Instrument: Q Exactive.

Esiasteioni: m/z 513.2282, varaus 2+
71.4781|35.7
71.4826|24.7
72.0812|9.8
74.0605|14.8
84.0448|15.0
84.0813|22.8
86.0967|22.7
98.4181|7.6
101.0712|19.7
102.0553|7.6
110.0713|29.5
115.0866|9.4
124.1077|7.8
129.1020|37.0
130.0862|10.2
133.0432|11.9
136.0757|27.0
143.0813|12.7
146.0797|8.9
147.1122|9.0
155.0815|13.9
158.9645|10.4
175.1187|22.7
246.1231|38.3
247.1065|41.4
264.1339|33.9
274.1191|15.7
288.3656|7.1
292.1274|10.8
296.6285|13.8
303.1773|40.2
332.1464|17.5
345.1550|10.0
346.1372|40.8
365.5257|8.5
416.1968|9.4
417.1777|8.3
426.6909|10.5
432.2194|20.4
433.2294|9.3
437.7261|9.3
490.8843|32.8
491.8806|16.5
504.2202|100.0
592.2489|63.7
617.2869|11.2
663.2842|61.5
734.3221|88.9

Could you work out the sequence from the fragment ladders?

Precursor record: m/z 513.2282 | charge 2+ | neutral mass 1024.442 Da.

y series, C-terminal end first, starting from the mass of water plus a proton (19.018):
y1 175.1187: +156.1009 = R
y2 303.1773: +128.0586 = Q
y3 432.2194: +129.0421 = E
y4 592.2489: +160.0295 = C(+57.02)
y5 663.2842: +71.0353 = A
y6 734.3221: +71.0379 = A
From the last y ion to the whole peptide (MH+): 291.13 = possibly Q + Y (order not shown)

So far the sequence reads [gap 291.13]AAC(cam)EQR, with masses in place of the unread parts.

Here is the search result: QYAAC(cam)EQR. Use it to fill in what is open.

291.13 Da is QY, whose residues add up to 291.122.
Its calculated mass is 1024.440 Da, and the precursor gives 1024.442.

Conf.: 99%
Fragment ions: 84.0448 is imm. E-H2O; 101.0712 is a1; 102.0553 is imm. E; 115.0866 is AA-CO internal; 133.0432 is imm. C(cam); 136.0757 is imm. Y; 143.0813 is AA internal; 175.1187 is y1; 264.1339 is a2; 274.1191 is b2-H2O; 292.1274 is b2; 296.6285 is y4²⁺; 303.1773 is y2; 332.1464 is y5²⁺; 345.1550 is b3-H2O; 346.1372 is b3-NH3; 417.1777 is b4-NH3; 432.2194 is y3; 433.2294 is y3+i; 504.2202 is precursor-H2O²⁺; 592.2489 is y4; 663.2842 is y5; 734.3221 is y6